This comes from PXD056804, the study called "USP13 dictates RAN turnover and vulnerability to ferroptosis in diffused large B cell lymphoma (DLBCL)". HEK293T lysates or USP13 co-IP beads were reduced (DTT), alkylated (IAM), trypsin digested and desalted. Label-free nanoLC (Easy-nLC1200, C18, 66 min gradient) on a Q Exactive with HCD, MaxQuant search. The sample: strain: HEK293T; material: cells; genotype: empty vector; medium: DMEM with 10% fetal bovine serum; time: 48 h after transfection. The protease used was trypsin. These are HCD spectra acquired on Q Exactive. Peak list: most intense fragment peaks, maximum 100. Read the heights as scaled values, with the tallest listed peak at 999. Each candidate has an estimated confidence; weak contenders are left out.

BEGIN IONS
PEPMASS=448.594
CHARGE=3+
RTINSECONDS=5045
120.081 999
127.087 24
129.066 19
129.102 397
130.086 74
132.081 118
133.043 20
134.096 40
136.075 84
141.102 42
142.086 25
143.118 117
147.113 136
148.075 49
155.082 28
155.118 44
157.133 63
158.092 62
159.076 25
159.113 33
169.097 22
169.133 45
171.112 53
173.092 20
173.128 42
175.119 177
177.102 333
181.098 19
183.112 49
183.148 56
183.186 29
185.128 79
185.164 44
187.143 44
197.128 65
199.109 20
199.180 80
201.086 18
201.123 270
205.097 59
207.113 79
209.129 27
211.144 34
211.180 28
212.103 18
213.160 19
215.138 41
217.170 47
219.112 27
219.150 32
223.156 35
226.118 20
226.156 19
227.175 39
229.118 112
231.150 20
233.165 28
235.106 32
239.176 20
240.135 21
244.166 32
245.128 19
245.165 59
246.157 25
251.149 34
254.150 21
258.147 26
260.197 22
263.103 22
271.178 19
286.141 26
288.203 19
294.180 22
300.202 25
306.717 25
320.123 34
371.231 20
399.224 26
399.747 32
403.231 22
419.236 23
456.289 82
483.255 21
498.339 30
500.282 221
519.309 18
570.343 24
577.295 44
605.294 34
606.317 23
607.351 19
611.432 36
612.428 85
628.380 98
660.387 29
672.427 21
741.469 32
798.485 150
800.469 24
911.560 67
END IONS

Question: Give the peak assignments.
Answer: 120.08 (imm(F)); 177.10 (a2); 500.28 (y4); 175.12 (y1); 798.49 (y7); 628.38 (y5); 456.29 (y8++); 911.56 (y8); 158.09 (y1-NH3); 205.10 (b2); 320.12 (b3); 741.47 (y6); 399.75 (y7++); 399.22 (int DILG); 570.34 (y10++); 403.23 (y3); 483.26 (y4-NH3); 371.23 (y6++)

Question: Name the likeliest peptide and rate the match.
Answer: GFDILGIKPVQ[+0.9840]R
Chance of being right: 0.95
Also possible: none close